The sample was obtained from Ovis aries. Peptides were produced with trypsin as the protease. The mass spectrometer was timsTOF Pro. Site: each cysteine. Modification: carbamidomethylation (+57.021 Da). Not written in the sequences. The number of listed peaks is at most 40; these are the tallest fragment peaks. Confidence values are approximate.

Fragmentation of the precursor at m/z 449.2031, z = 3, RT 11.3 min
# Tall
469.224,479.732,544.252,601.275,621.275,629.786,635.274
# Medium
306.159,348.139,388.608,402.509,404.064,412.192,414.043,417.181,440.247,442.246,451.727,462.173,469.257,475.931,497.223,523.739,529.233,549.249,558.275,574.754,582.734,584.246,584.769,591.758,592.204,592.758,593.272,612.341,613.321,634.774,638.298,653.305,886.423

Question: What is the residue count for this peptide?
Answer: The peptide has 11 residues.

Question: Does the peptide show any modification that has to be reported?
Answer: No.

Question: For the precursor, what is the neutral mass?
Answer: The neutral mass is 1344.587 Da, from (m/z − 1.00728) × 3.

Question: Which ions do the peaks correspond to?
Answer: 306.159 [y2], 469.224 [y3], 479.732 [y7++], 544.252 [y8++], 629.786 [y10++], 601.275 [b6], 592.758 [y9-NH3++], 621.275 [y10-NH3++], 584.246 [b6-NH3]

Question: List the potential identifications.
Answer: SGNEGREFYMR 99%